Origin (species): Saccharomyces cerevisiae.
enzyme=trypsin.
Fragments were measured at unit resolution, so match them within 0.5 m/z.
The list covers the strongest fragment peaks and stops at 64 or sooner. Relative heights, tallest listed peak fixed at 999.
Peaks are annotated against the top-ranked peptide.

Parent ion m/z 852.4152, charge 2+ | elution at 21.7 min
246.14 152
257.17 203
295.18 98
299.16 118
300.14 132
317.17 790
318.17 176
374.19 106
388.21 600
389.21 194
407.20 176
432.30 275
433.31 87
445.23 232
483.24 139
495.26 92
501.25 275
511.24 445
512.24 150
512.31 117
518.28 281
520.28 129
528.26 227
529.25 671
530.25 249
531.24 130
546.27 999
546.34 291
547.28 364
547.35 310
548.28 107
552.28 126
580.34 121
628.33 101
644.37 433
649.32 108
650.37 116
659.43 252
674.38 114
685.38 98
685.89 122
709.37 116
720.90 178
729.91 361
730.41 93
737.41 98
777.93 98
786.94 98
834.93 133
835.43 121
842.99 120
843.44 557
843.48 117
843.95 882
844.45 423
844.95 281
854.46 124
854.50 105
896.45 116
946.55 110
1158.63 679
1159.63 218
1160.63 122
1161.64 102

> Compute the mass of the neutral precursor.
M = (m/z − 1.00728) × 2 = 1702.816 Da.

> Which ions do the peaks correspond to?
246.14 is b2 or y2; 299.16 is b3-H2O; 300.14 is b3-NH3; 317.17 is b3; 388.21 is b4; 389.21 is b4 isotope; 432.30 is y3; 433.31 is y3 isotope; 445.23 is b5; 518.28 is a6; 528.26 is b6-H2O; 529.25 is b6-NH3; 530.25 is b6-NH3 isotope; 546.27 is b6 or y4; 659.43 is y5; 729.91 is y13++; 786.94 is y14++; 843.44 is precursor-H2O++; 946.55 is y7; 1158.63 is y9; 1159.63 is y9 isotope

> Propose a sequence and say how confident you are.
1. MNAAGTPDTWINWVK, probability 99%